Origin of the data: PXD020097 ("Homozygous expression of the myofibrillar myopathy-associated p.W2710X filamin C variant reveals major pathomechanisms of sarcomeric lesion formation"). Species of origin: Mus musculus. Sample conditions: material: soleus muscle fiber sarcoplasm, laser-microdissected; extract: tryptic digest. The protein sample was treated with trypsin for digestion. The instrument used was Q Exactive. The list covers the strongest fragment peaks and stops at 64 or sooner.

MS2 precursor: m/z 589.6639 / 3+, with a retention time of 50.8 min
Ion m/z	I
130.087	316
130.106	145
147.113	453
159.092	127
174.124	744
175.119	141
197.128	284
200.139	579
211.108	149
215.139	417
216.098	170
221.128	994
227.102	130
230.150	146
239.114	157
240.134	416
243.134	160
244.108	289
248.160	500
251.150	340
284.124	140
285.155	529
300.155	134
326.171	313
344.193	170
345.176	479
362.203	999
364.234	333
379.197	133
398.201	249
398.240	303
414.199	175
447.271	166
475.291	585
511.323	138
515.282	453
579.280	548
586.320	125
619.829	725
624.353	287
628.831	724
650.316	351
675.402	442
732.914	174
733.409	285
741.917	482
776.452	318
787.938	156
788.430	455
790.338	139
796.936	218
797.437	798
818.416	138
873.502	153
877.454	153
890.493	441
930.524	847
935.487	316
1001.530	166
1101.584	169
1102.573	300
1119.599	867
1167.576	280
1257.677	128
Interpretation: (cam)-VQLLHTQNTSLINTK
Est. probability: 0.70
Not ruled out: anything else (confidence 0.30)
Neutral mass: 1765.970 Da
Interpreted peaks: 130.09 = y1-NH3, 147.11 = y1, 216.10 = NT internal, 230.15 = y2-H2O, 239.11 = HT internal, 248.16 = y2, 251.15 = LH internal, 285.16 = b2, 344.19 = y3-H2O, 345.18 = y3-NH3, 362.20 = y3, 364.23 = LLH internal, 398.24 = b3, 475.29 = y4, 511.32 = b4, 619.83 = y11-H2O 2+, 628.83 = y11 2+, 675.40 = y6, 732.91 = y13-H2O 2+, 733.41 = y13-NH3 2+, 741.92 = y13 2+, 776.45 = y7, 796.94 = y14-H2O 2+, 797.44 = y14-NH3 2+, 890.49 = y8, 1001.53 = y9-NH3, 1101.58 = y10-H2O, 1102.57 = y10-NH3, 1119.60 = y10